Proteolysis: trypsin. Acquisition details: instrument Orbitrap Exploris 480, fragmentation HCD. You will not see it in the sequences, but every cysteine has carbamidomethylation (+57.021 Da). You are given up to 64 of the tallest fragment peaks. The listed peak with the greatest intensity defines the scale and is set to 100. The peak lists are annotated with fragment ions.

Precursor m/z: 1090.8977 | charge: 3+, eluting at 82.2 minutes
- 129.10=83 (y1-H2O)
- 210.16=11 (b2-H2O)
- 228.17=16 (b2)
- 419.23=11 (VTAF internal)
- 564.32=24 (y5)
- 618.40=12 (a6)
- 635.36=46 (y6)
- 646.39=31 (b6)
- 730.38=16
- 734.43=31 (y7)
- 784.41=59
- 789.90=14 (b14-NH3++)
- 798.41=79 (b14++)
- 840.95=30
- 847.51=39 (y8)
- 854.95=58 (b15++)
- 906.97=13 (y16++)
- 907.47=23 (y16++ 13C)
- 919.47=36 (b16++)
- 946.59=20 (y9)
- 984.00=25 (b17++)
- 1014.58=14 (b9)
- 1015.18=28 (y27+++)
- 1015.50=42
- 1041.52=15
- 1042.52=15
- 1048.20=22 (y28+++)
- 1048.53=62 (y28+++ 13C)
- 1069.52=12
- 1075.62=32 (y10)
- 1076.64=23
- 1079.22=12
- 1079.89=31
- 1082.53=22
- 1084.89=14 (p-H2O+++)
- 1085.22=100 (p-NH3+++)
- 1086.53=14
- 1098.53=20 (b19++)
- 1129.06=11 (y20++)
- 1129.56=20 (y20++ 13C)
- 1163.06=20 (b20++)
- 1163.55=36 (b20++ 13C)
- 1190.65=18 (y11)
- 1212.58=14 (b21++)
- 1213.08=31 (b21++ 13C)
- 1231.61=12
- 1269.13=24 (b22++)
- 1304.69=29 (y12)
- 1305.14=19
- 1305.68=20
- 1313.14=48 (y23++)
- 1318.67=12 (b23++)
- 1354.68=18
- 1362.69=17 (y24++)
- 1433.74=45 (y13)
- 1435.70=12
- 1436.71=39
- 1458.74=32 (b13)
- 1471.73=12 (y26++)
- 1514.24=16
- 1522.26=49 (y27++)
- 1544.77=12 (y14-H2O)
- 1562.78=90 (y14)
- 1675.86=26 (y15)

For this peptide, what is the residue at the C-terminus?
Lysine, K.

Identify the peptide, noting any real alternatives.
KVTAFVPRDGCLNHIEENDEVLVAGFGRK
Reliability: secure
Alternatives: none